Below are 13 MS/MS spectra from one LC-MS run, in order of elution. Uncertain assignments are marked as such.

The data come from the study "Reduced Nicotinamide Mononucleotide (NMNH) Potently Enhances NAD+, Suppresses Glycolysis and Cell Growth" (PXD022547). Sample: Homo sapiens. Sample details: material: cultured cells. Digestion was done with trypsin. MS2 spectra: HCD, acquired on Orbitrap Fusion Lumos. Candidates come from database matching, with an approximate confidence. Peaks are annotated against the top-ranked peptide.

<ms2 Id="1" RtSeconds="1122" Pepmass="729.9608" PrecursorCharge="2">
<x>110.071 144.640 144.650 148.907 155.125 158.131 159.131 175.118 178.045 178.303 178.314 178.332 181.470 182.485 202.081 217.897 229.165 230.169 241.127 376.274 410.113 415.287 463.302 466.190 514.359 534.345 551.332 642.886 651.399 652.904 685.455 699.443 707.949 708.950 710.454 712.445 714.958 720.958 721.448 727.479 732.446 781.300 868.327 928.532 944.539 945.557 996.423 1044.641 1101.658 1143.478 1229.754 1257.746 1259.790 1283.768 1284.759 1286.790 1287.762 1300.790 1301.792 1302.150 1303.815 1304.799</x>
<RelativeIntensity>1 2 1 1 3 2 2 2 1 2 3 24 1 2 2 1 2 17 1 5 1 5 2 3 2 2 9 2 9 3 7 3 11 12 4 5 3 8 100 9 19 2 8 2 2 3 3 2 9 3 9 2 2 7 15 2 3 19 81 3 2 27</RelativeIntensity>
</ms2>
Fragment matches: 376.274 (y1) | 463.302 (y2) | 534.345 (y3) | 732.446 (y5) | 945.557 (y7) | 1044.641 (y8) | 415.287 (b2) | 514.359 (b3) | 727.479 (b5) | 928.532 (y7-NH3) | 710.454 (b5-NH3) | 720.958 (p-H2O^2) | 721.448 (p-NH3^2) | 230.169 (intact tag)
Candidate peptides:
- GK(tmt)VGRPTASK(tmt): favoured

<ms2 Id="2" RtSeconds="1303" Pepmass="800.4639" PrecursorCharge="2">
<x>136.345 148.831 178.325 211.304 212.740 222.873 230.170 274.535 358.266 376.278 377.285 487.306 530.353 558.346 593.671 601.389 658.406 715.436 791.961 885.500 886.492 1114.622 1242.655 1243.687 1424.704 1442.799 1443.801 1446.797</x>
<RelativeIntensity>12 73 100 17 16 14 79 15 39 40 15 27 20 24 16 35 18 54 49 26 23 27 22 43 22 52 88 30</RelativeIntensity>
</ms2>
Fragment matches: 376.278 (y1) | 601.389 (y4) | 658.406 (y5) | 715.436 (y6) | 1242.655 (y13) | 487.306 (b2) | 558.346 (b3) | 885.500 (b8) | 358.266 (y1-H2O) | 530.353 (a3) | 791.961 (p-NH3^2) | 230.170 (intact tag)
Candidate peptides:
- K(tmt)EAGGGGVGGPGAK(tmt): probable
- (tmt)-KEAGGGGVGGPGAK(tmt): outside chance
Modifications: a TMT 6/10/11-plex tag on K1 and a TMT 6/10/11-plex tag on K14

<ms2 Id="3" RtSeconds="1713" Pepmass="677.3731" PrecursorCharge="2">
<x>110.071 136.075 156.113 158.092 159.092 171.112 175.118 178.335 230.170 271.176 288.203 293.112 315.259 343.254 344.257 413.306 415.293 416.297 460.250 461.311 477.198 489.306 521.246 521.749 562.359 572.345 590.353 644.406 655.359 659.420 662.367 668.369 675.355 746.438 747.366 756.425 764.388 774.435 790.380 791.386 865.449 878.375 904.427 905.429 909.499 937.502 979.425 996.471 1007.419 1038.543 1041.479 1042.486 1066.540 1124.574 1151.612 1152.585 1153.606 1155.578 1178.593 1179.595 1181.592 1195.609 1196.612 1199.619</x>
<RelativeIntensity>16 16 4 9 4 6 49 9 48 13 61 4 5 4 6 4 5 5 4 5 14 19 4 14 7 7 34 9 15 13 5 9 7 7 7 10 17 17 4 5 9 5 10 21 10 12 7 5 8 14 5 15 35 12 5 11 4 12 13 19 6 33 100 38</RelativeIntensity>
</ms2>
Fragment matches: 175.118 (y1) | 288.203 (y2) | 764.388 (y6) | 865.449 (y7) | 996.471 (y8) | 489.306 (b2) | 590.353 (b3) | 774.435 (b5) | 937.502 (b6) | 1066.540 (b7) | 158.092 (y1-NH3) | 271.176 (y2-NH3) | 747.366 (y6-NH3) | 572.345 (b3-H2O) | 756.425 (b5-H2O) | 460.250 (b6-H2O^2) | 461.311 (a2) | 562.359 (a3) | 746.438 (a5) | 909.499 (a6) | 1038.543 (a7) | 668.369 (p-H2O^2) | 477.198 (internal PSYE) | 136.075 (immonium Y) | 230.170 (intact tag)
Candidate peptides:
- (tmt)-KMTPSYEIR: favoured
- K(tmt)MTPSYEIR: outside chance

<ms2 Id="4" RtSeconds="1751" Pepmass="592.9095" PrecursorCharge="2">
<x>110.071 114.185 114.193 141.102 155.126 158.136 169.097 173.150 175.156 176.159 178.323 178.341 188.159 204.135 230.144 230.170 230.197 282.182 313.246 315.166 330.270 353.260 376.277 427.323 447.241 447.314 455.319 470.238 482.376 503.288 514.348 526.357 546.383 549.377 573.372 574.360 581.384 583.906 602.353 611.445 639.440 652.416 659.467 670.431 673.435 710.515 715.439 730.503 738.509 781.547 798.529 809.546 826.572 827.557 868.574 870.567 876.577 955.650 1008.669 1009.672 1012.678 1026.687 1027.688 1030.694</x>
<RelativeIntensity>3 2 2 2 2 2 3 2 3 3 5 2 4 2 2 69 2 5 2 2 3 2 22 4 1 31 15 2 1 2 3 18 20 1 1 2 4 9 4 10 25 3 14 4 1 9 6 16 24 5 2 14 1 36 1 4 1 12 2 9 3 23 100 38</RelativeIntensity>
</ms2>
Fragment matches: 376.277 (y1) | 447.314 (y2) | 546.383 (y3) | 659.467 (y4) | 730.503 (y5) | 827.557 (y6) | 455.319 (b2) | 526.357 (b3) | 639.440 (b4) | 738.509 (b5) | 809.546 (b6) | 330.270 (a1) | 427.323 (a2) | 611.445 (a4) | 710.515 (a5) | 781.547 (a6) | 583.906 (p-H2O^2) | 282.182 (internal PAL) | 230.170 (intact tag)
Candidate peptides:
- K(tmt)PALVAK(tmt): probable
Modifications: a TMT 6/10/11-plex tag on K1 and a TMT 6/10/11-plex tag on K7

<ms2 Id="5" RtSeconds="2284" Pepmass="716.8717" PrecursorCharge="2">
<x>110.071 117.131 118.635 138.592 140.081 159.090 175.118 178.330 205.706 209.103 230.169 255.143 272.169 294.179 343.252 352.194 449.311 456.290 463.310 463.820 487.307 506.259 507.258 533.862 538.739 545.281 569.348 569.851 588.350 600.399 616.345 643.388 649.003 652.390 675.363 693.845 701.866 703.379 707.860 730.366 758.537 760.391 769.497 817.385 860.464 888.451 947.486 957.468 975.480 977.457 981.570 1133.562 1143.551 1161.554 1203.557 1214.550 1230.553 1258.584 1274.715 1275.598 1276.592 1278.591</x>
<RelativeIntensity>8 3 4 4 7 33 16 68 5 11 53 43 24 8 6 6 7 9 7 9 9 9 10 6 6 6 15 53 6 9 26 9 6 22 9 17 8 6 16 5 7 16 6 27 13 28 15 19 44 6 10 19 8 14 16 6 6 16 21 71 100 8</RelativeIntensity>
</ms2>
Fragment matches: 175.118 (y1) | 272.169 (y2) | 545.281 (y4) | 730.366 (y6) | 817.385 (y7) | 487.307 (b2) | 616.345 (b3) | 703.379 (b4) | 760.391 (b5) | 888.451 (b6) | 975.480 (b7) | 1161.554 (b8) | 255.143 (y2-NH3) | 957.468 (b7-H2O) | 1143.551 (b8-H2O) | 588.350 (a3) | 860.464 (a6) | 947.486 (a7) | 1133.562 (a8) | 707.860 (p-H2O^2) | 159.090 (immonium W) | 230.169 (intact tag)
Candidate peptides:
- (tmt)-K(lac)GESGQSWPR: favoured

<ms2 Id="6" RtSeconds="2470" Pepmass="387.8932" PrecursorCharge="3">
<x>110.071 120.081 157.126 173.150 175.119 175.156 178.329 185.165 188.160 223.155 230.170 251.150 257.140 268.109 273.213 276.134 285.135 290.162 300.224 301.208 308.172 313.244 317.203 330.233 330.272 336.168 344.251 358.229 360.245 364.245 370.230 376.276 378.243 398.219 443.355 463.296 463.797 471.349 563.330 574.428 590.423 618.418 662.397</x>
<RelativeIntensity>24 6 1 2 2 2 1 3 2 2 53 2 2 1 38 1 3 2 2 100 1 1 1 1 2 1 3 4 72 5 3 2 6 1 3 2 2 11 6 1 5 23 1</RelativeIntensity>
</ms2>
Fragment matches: 471.349 (b2) | 618.418 (b3) | 378.243 (b4^2) | 463.296 (b6^2) | 330.272 (a1) | 443.355 (a2) | 590.423 (a3) | 110.071 (immonium H) | 120.081 (immonium F) | 230.170 (intact tag) | 463.797 (b6^2 isotope)
Candidate peptides:
- K(tmt)LFHLGMS: outside chance
- (tmt)-KLFHLGMS: outside chance

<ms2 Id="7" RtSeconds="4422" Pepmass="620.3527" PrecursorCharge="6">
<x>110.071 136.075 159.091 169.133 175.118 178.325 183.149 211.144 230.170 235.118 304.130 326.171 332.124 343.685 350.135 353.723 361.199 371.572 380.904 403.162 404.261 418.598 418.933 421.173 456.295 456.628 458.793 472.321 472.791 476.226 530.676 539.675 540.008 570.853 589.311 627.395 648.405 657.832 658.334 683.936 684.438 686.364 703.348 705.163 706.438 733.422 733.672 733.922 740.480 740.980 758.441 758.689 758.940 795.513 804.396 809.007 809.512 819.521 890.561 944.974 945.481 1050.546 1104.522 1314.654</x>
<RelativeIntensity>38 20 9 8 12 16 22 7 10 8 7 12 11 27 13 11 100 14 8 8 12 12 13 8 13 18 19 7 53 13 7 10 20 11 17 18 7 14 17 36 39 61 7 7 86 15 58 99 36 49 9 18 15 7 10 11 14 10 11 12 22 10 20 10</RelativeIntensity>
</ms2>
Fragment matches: 175.118 (y1) | 361.199 (y2) | 476.226 (y3) | 589.311 (y4) | 686.364 (y5) | 343.685 (y5^2) | 944.974 (y14^2) | 404.261 (b3^2) | 472.791 (b4^2) | 570.853 (b6^2) | 380.904 (b6^3) | 627.395 (b7^2) | 418.598 (b7^3) | 683.936 (b8^2) | 456.295 (b8^3) | 740.480 (b9^2) | 809.007 (b10^2) | 539.675 (b10^3) | 183.149 (internal PL-CO) | 211.144 (internal PL) | 235.118 (internal HP) | 326.171 (internal PLD) | 703.348 (internal K(tmt)DDD) | 110.071 (immonium H) | 136.075 (immonium Y) | 159.091 (immonium W) | 230.170 (intact tag) | 418.933 (b7^3 isotope) | 456.628 (b8^3 isotope) | 540.008 (b10^3 isotope) | 684.438 (b8^2 isotope) | 740.980 (b9^2 isotope) | 809.512 (b10^2 isotope) | 945.481 (y14^2 isotope)
Candidate peptides:
- (tmt)-GYK(tmt)HPVLLLHPLGGWTK(tmt)DDDVPLDWR as its M+2 isotope: secure
Modifications: a TMT 6/10/11-plex tag on the N-terminus, a TMT 6/10/11-plex tag on K3 and a TMT 6/10/11-plex tag on K17

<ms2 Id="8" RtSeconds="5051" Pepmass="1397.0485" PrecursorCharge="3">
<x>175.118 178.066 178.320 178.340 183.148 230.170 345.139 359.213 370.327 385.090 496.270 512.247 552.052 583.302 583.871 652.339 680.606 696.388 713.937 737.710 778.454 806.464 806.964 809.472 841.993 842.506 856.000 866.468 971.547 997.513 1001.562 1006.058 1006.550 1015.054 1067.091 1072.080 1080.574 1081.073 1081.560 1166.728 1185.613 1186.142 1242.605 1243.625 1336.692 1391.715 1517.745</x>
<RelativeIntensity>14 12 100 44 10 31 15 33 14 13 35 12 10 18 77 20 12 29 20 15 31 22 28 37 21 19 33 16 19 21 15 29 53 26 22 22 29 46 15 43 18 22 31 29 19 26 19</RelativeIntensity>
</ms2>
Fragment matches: 175.118 (y1) | 652.339 (y5) | 866.468 (y7) | 997.513 (y8) | 1185.613 (y10) | 1242.605 (y11) | 1517.745 (y13) | 359.213 (b1) | 496.270 (b2) | 583.302 (b3) | 696.388 (b4) | 809.472 (b5) | 1166.728 (b6) | 583.871 (b6^2) | 713.937 (b8^2) | 806.464 (b10^2) | 856.000 (b11^2) | 971.547 (b14^2) | 1015.054 (b15^2) | 1080.574 (b16^2) | 1006.058 (b15-H2O^2) | 1006.550 (b15-NH3^2) | 1072.080 (b16-NH3^2) | 512.247 (internal PLWD) | 230.170 (intact tag) | 806.964 (b10^2 isotope) | 1081.073 (b16^2 isotope)
Candidate peptides:
- (tmt)-EHSLIK(tmt)PYQGVGSSSMPLWDFQGSTMLTSQYVR as its M+1 isotope: secure
Modifications: a TMT 6/10/11-plex tag on the N-terminus and a TMT 6/10/11-plex tag on K6

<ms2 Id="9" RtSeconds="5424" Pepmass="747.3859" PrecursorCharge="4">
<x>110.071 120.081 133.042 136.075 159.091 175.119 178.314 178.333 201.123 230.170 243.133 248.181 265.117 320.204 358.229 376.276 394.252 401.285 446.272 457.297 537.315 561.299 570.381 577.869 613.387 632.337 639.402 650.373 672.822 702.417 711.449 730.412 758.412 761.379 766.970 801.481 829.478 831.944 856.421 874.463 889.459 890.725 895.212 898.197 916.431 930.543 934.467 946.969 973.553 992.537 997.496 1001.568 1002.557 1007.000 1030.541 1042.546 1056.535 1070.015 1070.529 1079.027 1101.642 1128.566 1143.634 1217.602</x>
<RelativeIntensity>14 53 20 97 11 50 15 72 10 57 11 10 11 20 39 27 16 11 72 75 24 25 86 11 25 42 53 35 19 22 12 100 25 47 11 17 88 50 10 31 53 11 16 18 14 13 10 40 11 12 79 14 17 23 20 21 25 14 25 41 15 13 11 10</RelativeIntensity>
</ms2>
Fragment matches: 175.119 (y1) | 446.272 (y4) | 561.299 (y5) | 632.337 (y6) | 761.379 (y7) | 874.463 (y8) | 1143.634 (y11) | 650.373 (y12^2) | 758.412 (y14^2) | 831.944 (y15^2) | 889.459 (y16^2) | 946.969 (y17^2) | 997.496 (y18^2) | 1079.027 (y19^2) | 1128.566 (y20^2) | 358.229 (b1) | 457.297 (b2) | 570.381 (b3) | 730.412 (b4) | 829.478 (b5) | 992.537 (b6) | 1007.000 (b15^2) | 1056.535 (b16^2) | 1070.015 (y19-H2O^2) | 702.417 (a4) | 801.481 (a5) | 243.133 (internal LE) | 265.117 (internal YT) | 120.081 (immonium F) | 133.042 (immonium C(cam)) | 136.075 (immonium Y) | 230.170 (intact tag)
Candidate peptides:
- (tmt)-QVIC(cam)VYTDDFTDRLGVLEADSAIR as its M+1 isotope: secure
Modifications: a TMT 6/10/11-plex tag on the N-terminus and carbamidomethylation on C4

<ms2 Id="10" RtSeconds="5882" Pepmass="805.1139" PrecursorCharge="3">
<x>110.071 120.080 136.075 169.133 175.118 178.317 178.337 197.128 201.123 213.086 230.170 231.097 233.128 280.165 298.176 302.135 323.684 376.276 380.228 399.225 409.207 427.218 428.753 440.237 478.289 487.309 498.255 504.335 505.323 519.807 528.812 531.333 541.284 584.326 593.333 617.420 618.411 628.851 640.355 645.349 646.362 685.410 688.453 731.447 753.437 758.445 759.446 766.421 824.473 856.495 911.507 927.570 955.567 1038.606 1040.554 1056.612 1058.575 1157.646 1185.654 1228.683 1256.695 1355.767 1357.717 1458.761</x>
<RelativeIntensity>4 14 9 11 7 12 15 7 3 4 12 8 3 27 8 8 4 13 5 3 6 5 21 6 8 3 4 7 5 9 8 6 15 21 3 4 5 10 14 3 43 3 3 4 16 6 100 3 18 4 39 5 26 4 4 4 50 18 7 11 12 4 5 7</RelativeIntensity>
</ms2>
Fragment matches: 175.118 (y1) | 440.237 (y4) | 541.284 (y5) | 640.355 (y6) | 753.437 (y7) | 824.473 (y8) | 911.507 (y9) | 1058.575 (y10) | 1157.646 (y11) | 1228.683 (y12) | 1357.717 (y13) | 1458.761 (y14) | 531.333 (b2) | 646.362 (b3) | 323.684 (b3^2) | 759.446 (b4) | 380.228 (b4^2) | 856.495 (b5) | 428.753 (b5^2) | 955.567 (b6) | 478.289 (b6^2) | 1056.612 (b7) | 528.812 (b7^2) | 1185.654 (b8) | 593.333 (b8^2) | 1256.695 (b9) | 628.851 (b9^2) | 1355.767 (b10) | 1038.606 (b7-H2O) | 519.807 (b7-H2O^2) | 584.326 (b8-H2O^2) | 731.447 (a4) | 927.570 (a6) | 169.133 (internal PV-CO) | 197.128 (internal PV) | 201.123 (internal VT) | 213.086 (internal TE-H2O) | 231.097 (internal TE) | 280.165 (internal PVT-H2O) | 298.176 (internal PVT) | 302.135 (internal TEA) | 427.218 (internal PVTE) | 498.255 (internal PVTEA) | 110.071 (immonium H) | 120.080 (immonium F) | 230.170 (intact tag)
Candidate peptides:
- (tmt)-TK(lac)DLPVTEAVFSALVTGHAR: favoured

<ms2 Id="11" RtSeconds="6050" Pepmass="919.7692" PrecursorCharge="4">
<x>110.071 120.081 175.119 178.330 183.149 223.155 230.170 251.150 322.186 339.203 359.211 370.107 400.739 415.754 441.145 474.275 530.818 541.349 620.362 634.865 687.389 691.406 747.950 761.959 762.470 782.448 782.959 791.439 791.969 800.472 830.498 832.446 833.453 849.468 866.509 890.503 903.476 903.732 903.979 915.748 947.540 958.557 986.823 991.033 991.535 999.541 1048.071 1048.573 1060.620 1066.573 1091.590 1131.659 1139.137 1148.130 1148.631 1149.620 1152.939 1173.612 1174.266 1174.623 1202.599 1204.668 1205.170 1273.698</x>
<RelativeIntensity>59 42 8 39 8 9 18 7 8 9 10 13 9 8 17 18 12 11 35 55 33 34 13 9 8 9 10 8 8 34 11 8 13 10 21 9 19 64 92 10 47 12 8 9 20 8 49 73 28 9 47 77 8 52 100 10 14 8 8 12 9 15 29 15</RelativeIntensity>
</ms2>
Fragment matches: 175.119 (y1) | 541.349 (y5) | 866.509 (y8) | 761.959 (y12^2) | 890.503 (y15^2) | 999.541 (y16^2) | 1048.071 (y17^2) | 1091.590 (y18^2) | 1148.130 (y19^2) | 1204.668 (y20^2) | 687.389 (b4) | 800.472 (b5) | 947.540 (b6) | 1060.620 (b7) | 1131.659 (b8) | 634.865 (b9^2) | 691.406 (b10^2) | 747.950 (b11^2) | 1048.573 (y10-H2O) | 991.033 (y16-NH3^2) | 1139.137 (y19-H2O^2) | 782.959 (b12-NH3^2) | 223.155 (internal HI-CO) | 251.150 (internal HI) | 322.186 (internal LAH) | 110.071 (immonium H) | 120.081 (immonium F) | 230.170 (intact tag) | 991.535 (y16-NH3^2 isotope) | 1148.631 (y19^2 isotope) | 1205.170 (y20^2 isotope)
Candidate peptides:
- (tmt)-SLQELFLAHILSPW(diox)GAEVK(tmt)AEPVEVVAPR: probable
Modifications: a TMT 6/10/11-plex tag on the N-terminus, dioxidation on W14 and a TMT 6/10/11-plex tag on K19

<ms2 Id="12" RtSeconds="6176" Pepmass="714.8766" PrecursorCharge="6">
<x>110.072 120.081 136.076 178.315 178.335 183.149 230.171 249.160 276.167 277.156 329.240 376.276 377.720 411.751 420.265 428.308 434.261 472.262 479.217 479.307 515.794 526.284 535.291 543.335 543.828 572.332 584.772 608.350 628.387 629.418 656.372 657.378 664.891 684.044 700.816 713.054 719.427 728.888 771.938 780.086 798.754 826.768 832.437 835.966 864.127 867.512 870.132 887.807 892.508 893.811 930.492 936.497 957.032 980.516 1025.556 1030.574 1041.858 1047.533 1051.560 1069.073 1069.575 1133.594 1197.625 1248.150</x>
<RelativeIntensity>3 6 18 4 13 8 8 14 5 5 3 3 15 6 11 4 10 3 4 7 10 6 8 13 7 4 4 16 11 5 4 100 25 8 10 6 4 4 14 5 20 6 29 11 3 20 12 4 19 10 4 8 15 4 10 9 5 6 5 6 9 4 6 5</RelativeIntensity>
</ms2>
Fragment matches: 479.307 (y6^2) | 543.828 (y7^2) | 608.350 (y8^2) | 664.891 (y9^2) | 771.938 (y11^2) | 835.966 (y12^2) | 892.508 (y13^2) | 957.032 (y14^2) | 1025.556 (y15^2) | 684.044 (y15^3) | 1069.073 (y16^2) | 713.054 (y16^3) | 1133.594 (y17^2) | 1197.625 (y19^2) | 798.754 (y19^3) | 1248.150 (y20^2) | 832.437 (y20^3) | 870.132 (y21^3) | 893.811 (y22^3) | 936.497 (y24^3) | 1047.533 (y27^3) | 329.240 (b1) | 428.308 (b2) | 543.335 (b3) | 657.378 (b4) | 867.512 (b6) | 1030.574 (b7) | 420.265 (y5-NH3^2) | 656.372 (y9-NH3^2) | 249.160 (internal IY-CO) | 277.156 (internal IY) | 479.217 (internal YLSD) | 110.072 (immonium H) | 136.076 (immonium Y) | 230.171 (intact tag) | 1069.575 (y16^2 isotope)
Candidate peptides:
- (tmt)-VVDNPIYLSDMGAALTGAESHELQDVLEETNIPK(tmt)R as its M+1 isotope: secure
Modifications: a TMT 6/10/11-plex tag on the N-terminus and a TMT 6/10/11-plex tag on K34

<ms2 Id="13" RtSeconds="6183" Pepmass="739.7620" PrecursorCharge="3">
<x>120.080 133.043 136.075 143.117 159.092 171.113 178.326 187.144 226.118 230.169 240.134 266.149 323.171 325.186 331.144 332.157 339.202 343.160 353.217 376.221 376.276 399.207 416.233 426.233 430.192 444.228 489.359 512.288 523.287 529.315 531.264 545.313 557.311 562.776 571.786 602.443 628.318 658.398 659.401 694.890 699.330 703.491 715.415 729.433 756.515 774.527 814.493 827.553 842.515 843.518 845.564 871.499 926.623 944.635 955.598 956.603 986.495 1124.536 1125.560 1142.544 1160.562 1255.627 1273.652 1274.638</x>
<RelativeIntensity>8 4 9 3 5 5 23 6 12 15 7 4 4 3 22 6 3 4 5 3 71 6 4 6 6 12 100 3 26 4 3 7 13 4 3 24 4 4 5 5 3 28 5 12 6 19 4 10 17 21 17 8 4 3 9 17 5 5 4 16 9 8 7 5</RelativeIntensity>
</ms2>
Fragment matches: 376.276 (y1) | 489.359 (y2) | 602.443 (y3) | 703.491 (y4) | 774.527 (y5) | 845.564 (y6) | 944.635 (y7) | 171.113 (b2) | 331.144 (b3) | 444.228 (b4) | 557.311 (b5) | 986.495 (b10) | 1160.562 (b12) | 1273.652 (b13) | 756.515 (y5-H2O) | 827.553 (y6-H2O) | 926.623 (y7-H2O) | 1142.544 (b12-H2O) | 1255.627 (b13-H2O) | 143.117 (a2) | 416.233 (a4) | 529.315 (a5) | 343.160 (internal GGLD) | 133.043 (immonium C(cam)) | 230.169 (intact tag)
Candidate peptides:
- IGC(cam)LLSGGLDSSLVAATLLK(tmt): secure
Modifications: carbamidomethylation on C3 and a TMT 6/10/11-plex tag on K20